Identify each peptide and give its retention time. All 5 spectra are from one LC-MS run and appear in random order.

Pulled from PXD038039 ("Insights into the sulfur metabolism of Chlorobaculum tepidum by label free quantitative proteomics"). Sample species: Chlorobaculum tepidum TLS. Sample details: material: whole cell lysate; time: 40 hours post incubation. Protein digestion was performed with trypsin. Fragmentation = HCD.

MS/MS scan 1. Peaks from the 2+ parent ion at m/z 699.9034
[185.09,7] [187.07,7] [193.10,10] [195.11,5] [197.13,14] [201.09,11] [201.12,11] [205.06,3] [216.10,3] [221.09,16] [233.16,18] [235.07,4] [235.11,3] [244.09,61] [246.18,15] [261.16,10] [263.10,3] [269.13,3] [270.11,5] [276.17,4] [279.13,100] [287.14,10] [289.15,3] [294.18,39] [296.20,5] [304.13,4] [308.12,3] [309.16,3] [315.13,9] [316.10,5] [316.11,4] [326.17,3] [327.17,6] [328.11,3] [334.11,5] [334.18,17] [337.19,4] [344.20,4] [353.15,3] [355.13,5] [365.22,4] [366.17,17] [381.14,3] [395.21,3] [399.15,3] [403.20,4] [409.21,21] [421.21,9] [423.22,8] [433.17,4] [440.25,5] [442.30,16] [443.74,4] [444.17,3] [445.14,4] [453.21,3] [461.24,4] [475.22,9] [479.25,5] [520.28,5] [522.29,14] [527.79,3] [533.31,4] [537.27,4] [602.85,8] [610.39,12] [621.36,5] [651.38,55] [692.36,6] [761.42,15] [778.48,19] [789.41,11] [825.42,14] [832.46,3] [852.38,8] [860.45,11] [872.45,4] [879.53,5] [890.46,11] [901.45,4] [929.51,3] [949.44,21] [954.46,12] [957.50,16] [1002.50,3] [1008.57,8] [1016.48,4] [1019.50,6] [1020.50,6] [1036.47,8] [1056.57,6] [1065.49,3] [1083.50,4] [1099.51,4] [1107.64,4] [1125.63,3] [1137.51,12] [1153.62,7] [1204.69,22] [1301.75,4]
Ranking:
- PPPVETPAPAPVVK: 99%
Peak identities: y_2 246.18, y_4 442.30, y_6 610.39, y_8 778.48, y_9 879.53, y_10 1008.57, y_11 1107.64, y_12 1204.69, y_12(2+) 602.85, y_13 1301.75, y_13(2+) 651.38, b_2 195.11, b_5 520.28, b_8 789.41, b_10 957.50, b_12 1153.62, a_8 761.42, a_10 929.51, a_12 1125.63, internal-PPV 294.18, internal-PVV 296.20, internal-PVE 326.17, internal-PAPA 337.19, internal-PAPV 365.22, internal-PPVE 423.22, internal-PAPAPV 533.31
RT: 88.3 min

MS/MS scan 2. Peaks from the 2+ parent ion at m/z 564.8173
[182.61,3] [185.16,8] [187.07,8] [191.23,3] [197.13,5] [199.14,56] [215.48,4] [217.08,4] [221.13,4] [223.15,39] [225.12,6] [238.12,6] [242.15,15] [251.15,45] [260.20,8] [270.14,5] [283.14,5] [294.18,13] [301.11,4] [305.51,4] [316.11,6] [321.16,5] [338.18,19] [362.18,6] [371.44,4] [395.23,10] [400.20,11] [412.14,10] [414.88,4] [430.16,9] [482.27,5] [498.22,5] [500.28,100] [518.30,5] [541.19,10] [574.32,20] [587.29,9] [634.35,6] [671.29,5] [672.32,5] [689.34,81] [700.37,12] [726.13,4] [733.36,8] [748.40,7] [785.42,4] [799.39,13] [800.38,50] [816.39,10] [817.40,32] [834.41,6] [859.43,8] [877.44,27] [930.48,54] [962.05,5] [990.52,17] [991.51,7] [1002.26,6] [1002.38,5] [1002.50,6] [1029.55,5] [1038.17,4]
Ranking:
- VVIQN(+0.98)GQEIK: 99%
Peak identities: y_2 260.20, y_5 574.32, y_6 689.34, y_7 817.40, y_8 930.48, y_9 1029.55, b_2 199.14, y_6-NH3 672.32, y_7-H2O 799.39, y_7-NH3 800.38, y_7-H2O(2+) 400.20, internal-IQ 242.15, internal-QN(+0.98)G 301.11, internal-N(+0.98)GQE 430.16
RT: 63.6 min

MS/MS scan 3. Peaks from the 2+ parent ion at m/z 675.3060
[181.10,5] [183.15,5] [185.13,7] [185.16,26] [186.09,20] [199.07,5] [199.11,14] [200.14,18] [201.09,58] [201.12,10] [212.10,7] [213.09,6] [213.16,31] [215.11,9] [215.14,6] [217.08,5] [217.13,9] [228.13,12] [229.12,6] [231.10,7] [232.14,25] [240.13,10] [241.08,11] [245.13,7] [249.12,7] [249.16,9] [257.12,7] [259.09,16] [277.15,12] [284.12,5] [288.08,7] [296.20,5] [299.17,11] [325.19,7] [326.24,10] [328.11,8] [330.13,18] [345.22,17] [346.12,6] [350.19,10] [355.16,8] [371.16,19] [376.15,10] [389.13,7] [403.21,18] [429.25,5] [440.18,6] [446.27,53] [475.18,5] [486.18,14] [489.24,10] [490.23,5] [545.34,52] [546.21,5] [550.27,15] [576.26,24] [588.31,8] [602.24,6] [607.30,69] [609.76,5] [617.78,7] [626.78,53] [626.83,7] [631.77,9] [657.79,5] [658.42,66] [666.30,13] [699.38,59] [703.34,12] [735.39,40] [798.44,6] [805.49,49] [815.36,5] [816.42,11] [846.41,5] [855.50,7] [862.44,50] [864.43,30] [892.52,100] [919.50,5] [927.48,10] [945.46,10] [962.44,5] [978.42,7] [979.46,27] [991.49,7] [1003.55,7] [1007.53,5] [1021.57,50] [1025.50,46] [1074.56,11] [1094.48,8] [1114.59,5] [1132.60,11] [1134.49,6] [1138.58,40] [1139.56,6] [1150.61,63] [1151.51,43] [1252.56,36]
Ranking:
- PTGDDEKGFGNGR: 99%
Peak identities: y_2 232.14, y_4 403.21, y_5 550.27, y_6 607.30, y_7 735.39, y_8 864.43, y_9 979.46, y_9(2+) 490.23, y_10 1094.48, y_11 1151.51, y_11(2+) 576.26, y_12 1252.56, y_12(2+) 626.78, b_2 199.11, b_4 371.16, b_5 486.18, y_2-NH3 215.11, y_9-NH3 962.44, y_11-NH3 1134.49, y_12-H2O(2+) 617.78, b_2-H2O 181.10, a_3 228.13, precursor-H2O(2+) 666.30, internal-GDD 288.08, internal-TGDD 389.13
RT: 125.3 min

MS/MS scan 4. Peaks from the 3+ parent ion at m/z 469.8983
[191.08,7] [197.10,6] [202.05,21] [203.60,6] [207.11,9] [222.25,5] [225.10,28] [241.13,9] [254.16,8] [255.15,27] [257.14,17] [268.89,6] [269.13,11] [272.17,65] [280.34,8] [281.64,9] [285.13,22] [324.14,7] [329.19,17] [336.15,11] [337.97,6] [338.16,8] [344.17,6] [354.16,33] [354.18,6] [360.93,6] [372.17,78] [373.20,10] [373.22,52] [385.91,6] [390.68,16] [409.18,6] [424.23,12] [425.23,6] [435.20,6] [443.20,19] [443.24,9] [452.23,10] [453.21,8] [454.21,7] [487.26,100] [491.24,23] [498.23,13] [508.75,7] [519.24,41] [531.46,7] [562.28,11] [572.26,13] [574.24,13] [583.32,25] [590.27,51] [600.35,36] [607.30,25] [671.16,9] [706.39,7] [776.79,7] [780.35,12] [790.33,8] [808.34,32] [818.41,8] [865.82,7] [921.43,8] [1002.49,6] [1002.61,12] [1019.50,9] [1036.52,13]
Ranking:
- FSHFAW(+31.99)LNTPR: 90%
Peak identities: y_2 272.17, y_3 373.22, y_4 487.26, y_5 600.35, y_6 818.41, y_8 1036.52, b_3 372.17, b_4 519.24, b_5 590.27, b_6 808.34, b_7 921.43, y_2-H2O 254.16, y_2-NH3 255.15, y_5-NH3 583.32, y_8-NH3 1019.50, b_3-H2O 354.16, b_5-H2O 572.26, b_6-H2O 790.33, a_2 207.11, a_3 344.17, a_4 491.24, a_5 562.28, a_6 780.35, internal-SH-CO 197.10, internal-SH 225.10, internal-HF-CO 257.14, internal-HF 285.13, internal-SHFA 443.20, internal-HFAW(+31.99) 574.24
RT: 114.6 min

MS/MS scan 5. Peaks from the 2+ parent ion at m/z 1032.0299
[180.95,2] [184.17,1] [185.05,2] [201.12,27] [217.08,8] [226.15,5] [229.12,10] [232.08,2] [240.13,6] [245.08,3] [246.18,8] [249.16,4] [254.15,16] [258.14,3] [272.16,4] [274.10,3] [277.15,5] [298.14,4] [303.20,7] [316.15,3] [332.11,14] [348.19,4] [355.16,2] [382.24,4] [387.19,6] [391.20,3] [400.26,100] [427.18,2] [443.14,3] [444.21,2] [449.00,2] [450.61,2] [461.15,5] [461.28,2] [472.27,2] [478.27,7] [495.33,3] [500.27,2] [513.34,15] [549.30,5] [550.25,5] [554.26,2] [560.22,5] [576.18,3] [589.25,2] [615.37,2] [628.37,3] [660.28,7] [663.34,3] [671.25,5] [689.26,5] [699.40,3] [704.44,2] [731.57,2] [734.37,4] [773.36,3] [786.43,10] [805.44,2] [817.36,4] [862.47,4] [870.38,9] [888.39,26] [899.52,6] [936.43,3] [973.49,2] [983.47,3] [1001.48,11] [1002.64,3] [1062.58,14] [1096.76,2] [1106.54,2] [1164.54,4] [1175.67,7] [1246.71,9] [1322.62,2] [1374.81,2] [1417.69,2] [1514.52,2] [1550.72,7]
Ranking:
- DISEDEKAIYLSADIPGVK: 99%
Peak identities: y_2 246.18, y_3 303.20, y_4 400.26, y_5 513.34, y_6 628.37, y_7 699.40, y_8 786.43, y_9 899.52, y_10 1062.58, y_11 1175.67, y_12 1246.71, y_13 1374.81, b_2 229.12, b_3 316.15, b_5 560.22, b_6 689.26, b_7 817.36, b_8 888.39, b_9 1001.48, b_10 1164.54, b_14 1550.72, y_4-H2O 382.24, b_3-H2O 298.14, b_4-H2O 427.18, b_6-H2O 671.25, b_8-H2O 870.38, b_9-H2O 983.47, b_13-H2O 1417.69, a_2 201.12, a_9 973.49, internal-SE 217.08, internal-EK-H2O 240.13, internal-ED 245.08, internal-IY-CO 249.16, internal-PGV 254.15, internal-EK 258.14, internal-LSA 272.16, internal-SAD 274.10, internal-IY 277.15, internal-SED 332.11, internal-AIY 348.19, internal-LSAD 387.19, internal-DEKA 444.21, internal-SEDE 461.15, internal-AIYL 461.28
RT: 136.3 min